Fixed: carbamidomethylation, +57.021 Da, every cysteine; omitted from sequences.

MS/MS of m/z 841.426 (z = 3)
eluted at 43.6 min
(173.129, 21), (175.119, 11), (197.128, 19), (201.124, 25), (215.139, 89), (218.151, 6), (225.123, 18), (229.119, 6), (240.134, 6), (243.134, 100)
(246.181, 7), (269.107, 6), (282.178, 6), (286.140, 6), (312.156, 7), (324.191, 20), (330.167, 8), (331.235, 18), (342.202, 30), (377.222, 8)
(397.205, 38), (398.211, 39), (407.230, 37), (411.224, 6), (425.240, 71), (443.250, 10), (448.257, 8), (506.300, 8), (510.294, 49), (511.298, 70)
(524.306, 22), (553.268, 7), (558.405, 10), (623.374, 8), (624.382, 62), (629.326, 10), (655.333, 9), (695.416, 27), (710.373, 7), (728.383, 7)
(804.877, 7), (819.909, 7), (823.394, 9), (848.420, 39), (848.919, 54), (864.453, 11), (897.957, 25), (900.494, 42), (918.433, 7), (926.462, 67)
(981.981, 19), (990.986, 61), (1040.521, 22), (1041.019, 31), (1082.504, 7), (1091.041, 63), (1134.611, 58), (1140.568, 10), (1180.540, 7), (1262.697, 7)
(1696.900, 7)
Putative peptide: ELVTVEGVGSCEKPHPVQQAMVK, 99%
PTMs: only the fixed ones | Chemical formula: C108H180N30O35S2 | Matched intensity: 67% | Backbone bonds with an ion: 14 of 22 | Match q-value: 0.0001 | Protein: xanthine dehydrogenase (MXAN_3143, Q1D7M7) | Position in protein: 81-103 | Taxon: Myxococcus xanthus | Observed mass: 2521.256 Da | Order not fixed by the main ion series: E1-L2, S10-E12, P14-H15, P16-Q19, V22-K23
What each peak is:
* 173.129 = internal VT-CO
* 197.128 = internal PV
* 201.124 = internal VT
* 215.139 = a2
* 225.123 = b2-H2O
* 229.119 = internal VE
* 243.134 = b2
* 246.181 = y2
* 286.140 = internal VEG
* 312.156 = internal TVE-H2O
* 324.191 = b3-H2O
* 330.167 = internal TVE
* 342.202 = b3
* 377.222 = y3
* 425.240 = b4-H2O
* 443.250 = b4
* 448.257 = y4
* 524.306 = b5-H2O
* 710.373 = b7-H2O
* 728.383 = b7
* 819.909 = y14++
* 848.420 = y15++
* 848.919 = y15++ isotope
* 897.957 = y16++
* 900.494 = y8
* 926.462 = y17++
* 981.981 = y18-H2O++
* 990.986 = y18++
* 1040.521 = y19++
* 1041.019 = y19++ isotope
* 1091.041 = y20++
* 1134.611 = y10
* 1140.568 = y21++
* 1262.697 = y11

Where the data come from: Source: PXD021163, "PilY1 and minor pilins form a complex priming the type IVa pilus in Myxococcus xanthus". The sample under study is from Myxococcus xanthus DK 1622. Sample details: strain: DK1622 derivative. Enzyme: trypsin. Spectra were acquired on Q Exactive.